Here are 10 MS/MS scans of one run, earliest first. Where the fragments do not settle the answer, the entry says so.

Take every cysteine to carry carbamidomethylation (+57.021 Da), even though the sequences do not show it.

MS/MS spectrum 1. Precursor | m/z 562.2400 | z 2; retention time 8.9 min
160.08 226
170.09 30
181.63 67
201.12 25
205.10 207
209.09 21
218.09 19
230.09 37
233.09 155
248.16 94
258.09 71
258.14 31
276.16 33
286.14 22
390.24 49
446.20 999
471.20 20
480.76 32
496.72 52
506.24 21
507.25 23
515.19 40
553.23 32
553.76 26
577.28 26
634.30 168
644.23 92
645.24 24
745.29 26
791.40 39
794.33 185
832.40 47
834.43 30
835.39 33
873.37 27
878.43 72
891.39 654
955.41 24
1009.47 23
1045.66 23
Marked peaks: y2 +TK at 248.16; y4 +EE at 506.24; y5 +A at 577.28; y6 +G at 634.30; y7 +C at 794.33; y8 +P at 891.39; y8^2 at 446.20; y9^2 +T at 496.72; b2 +MT at 233.09; y8-H2O at 873.37; a2 at 205.10; precursor-H2O^2 at 553.23; int(PC-CO) at 230.09; int(PC) at 258.09; int(PCGAE) at 515.19; int(PCGAEE) at 644.23
Likeliest peptide: MTPCGAEETK (firm, 99%)
PTMs: only the fixed ones | Taxon: Saccharomyces cerevisiae | Measured neutral mass: 1122.465 Da

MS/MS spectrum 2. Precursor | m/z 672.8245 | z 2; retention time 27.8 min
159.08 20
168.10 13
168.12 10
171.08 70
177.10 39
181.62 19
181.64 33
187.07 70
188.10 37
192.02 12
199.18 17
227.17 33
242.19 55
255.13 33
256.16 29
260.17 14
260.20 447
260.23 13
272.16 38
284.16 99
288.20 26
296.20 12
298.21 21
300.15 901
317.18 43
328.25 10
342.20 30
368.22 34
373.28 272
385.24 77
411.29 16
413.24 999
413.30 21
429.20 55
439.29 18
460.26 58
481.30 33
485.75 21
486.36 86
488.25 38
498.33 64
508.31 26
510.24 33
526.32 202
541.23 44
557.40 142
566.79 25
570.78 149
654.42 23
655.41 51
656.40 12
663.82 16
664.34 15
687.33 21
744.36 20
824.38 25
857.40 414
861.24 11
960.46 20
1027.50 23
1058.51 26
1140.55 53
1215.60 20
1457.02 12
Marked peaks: -
Likeliest peptide: unknown
Measured neutral mass: 1343.634 Da

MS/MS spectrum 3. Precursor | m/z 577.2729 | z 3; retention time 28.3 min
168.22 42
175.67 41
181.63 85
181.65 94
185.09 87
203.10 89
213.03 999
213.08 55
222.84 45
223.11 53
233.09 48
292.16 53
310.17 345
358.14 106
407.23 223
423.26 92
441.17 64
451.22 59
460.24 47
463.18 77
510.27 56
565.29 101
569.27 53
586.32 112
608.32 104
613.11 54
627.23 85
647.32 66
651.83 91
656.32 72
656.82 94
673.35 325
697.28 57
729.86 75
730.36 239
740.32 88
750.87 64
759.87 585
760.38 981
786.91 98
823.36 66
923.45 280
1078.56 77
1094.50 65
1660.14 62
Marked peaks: -
Likeliest peptide: no peptide assigned
Measured neutral mass: 1728.797 Da

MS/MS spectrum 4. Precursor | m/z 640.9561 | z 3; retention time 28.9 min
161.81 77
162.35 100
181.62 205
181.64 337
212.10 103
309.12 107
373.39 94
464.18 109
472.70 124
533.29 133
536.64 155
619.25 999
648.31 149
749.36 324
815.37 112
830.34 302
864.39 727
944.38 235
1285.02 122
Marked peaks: y5 at 533.29; y6 +D at 648.31; y7 +T at 749.36; y8 +D at 864.39; b5 at 619.25; b7 +PN at 830.34; b8 +N at 944.38; b8^2 at 472.70; b8-NH3^2 at 464.18; int(PN) at 212.10
Likeliest peptide: RESMDPNNLDTDLDSAK (good, 90%)
PTMs: none | Taxon: Saccharomyces cerevisiae | Measured neutral mass: 1919.846 Da

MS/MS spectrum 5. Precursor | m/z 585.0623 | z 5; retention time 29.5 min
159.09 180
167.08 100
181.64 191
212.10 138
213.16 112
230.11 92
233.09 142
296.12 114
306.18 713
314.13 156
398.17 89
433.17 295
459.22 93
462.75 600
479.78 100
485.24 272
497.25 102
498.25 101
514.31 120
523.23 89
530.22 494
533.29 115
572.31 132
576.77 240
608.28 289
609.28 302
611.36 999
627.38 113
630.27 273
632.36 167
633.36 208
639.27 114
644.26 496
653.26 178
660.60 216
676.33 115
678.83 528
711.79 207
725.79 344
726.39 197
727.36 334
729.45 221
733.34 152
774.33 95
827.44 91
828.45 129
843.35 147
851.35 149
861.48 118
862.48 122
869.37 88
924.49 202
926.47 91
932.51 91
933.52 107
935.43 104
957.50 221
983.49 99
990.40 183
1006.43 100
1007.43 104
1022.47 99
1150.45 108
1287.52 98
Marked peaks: y4 at 514.31; y5 +P at 611.36; y5^2 at 306.18; y6 +D at 726.39; y7 +T at 827.44; y8 +P at 924.49; y8^2 at 462.75; y12^2 at 678.83; y13^2 +P at 727.36; y13^3 at 485.24; b10^2 at 653.26; b9-H2O at 1150.45; b10-H2O at 1287.52; b10-H2O^2 at 644.26; b11-H2O^2 at 725.79; b14-H2O^2 at 851.35; b16-H2O^2 at 990.40; a2 at 233.09; int(PN) at 212.10; int(DPT-H2O) at 296.12; int(DPT) at 314.13; int(PGYD) at 433.17; int(PPGYD) at 530.22; imm W at 159.09
Likeliest peptide: EMWQHGHFDHYPPGYDPTDPNRPK (good, 90%)
PTMs: none | Taxon: Saccharomyces cerevisiae | Measured neutral mass: 2920.275 Da

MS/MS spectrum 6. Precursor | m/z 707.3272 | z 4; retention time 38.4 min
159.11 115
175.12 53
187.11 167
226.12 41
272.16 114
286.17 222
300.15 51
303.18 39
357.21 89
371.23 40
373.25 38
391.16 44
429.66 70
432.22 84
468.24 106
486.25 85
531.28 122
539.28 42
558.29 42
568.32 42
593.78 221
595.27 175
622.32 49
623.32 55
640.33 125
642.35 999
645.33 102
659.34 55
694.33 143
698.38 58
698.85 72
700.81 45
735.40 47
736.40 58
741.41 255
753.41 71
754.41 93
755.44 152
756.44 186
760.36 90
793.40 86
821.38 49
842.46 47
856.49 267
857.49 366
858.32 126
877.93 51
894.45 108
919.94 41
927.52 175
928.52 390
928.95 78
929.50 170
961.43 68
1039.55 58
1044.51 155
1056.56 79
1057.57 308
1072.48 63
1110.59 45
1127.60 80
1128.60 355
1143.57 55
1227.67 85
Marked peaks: y1 +R at 175.12; y2 +Q at 303.18; y3 +E at 432.22; y5 +NV at 645.33; y6 +D at 760.36; y11^2 at 700.81; y13^2 +IQ at 821.38; y14^2 +I at 877.93; b8 at 858.32; b8^2 at 429.66; y15-NH3^2 at 919.94
Likeliest peptide: AMHAM[+15.9949]ANDLTIIQHETCLDNVEQR (tentative, 55%); AM[+15.9949]HAMANDLTIIQHETCLDNVEQR (speculative, 35%)
Taxon: Saccharomyces cerevisiae | Measured neutral mass: 2825.280 Da
Probable second peptide in the scan: SVVAEATIPGDVVR, 2+, precursor 706.89. Ions: b2 at 187.11; b3 at 286.17; b4 at 357.21; y3 at 373.25; b5 at 486.25; y6 at 642.35; y7 at 755.44; y8 at 856.49; y9 at 927.52; y10 at 1056.56; y11 at 1127.60

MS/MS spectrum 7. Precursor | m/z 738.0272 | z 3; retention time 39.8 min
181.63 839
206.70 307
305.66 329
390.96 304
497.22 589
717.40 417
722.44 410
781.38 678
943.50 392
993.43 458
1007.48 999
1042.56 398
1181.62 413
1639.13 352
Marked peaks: y7 at 781.38; y9 +PE at 1007.48; b8 at 993.43; b8^2 at 497.22; y7-CH4SO at 717.40; y10-CH4SO at 1042.56
Likeliest peptide: NHHM[+15.9949]ASIWIVPEPGYAVM[+15.9949]K (tentative, 60%)
Measured neutral mass: 2211.060 Da

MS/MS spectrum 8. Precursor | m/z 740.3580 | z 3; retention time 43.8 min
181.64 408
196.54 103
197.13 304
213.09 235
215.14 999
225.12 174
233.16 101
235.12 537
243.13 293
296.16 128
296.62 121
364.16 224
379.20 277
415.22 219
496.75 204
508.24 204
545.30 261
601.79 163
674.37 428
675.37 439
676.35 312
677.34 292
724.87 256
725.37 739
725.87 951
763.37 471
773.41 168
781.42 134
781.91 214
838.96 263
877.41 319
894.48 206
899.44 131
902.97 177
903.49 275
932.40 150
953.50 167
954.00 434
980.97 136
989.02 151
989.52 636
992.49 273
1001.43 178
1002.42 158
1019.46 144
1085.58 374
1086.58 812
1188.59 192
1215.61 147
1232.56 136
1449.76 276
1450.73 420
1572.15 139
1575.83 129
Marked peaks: -
Likeliest peptide: none found
Measured neutral mass: 2218.052 Da

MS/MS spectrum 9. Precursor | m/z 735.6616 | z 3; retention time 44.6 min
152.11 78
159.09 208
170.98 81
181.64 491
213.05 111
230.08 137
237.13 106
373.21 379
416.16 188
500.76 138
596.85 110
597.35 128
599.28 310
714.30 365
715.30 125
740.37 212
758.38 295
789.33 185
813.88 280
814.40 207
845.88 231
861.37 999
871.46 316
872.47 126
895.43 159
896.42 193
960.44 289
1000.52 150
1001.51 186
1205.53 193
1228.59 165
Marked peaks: y3 +PEK at 373.21; y7 at 789.33; y14^2 at 845.88; y15^2 +V at 895.43; b2 +DN at 230.08; b3 +W at 416.16; y6-H2O at 714.30; y14-CH4SO^2 at 813.88; b2-NH3 at 213.05; imm W at 159.09
Likeliest peptide: DNWVIEIM[+15.9949]DQRGDEDPEK (good, 90%)
PTMs: oxidation on M8 | Taxon: Saccharomyces cerevisiae | Measured neutral mass: 2203.963 Da

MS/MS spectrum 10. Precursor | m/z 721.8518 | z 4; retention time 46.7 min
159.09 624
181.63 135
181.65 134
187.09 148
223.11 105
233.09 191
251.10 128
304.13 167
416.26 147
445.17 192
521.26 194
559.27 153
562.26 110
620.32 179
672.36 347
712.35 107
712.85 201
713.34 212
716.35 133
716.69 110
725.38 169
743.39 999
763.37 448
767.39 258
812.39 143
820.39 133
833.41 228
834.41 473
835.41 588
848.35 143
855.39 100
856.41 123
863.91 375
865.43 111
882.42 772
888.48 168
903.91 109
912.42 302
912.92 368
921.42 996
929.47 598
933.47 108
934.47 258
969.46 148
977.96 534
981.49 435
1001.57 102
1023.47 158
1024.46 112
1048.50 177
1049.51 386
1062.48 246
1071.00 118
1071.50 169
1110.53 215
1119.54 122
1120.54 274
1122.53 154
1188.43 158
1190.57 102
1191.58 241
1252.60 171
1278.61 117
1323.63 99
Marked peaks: -
Likeliest peptide: unassigned
Measured neutral mass: 2883.378 Da

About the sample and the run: The biological source of the sample is Saccharomyces cerevisiae. The study asks which proteins, especially retromer cargoes, accumulate in the vacuole when the retromer subunit Vps35 is missing. Vacuoles were isolated from wild-type and vps35 deletion budding yeast grown to stationary phase and compared by label-free proteomics. Sample details: strain: BY4741; material: isolated vacuoles; genotype: vps35 deletion; time: stationary phase. The peptides come from proteins digested with trypsin. Acquisition details: instrument Orbitrap Eclipse, fragmentation HCD.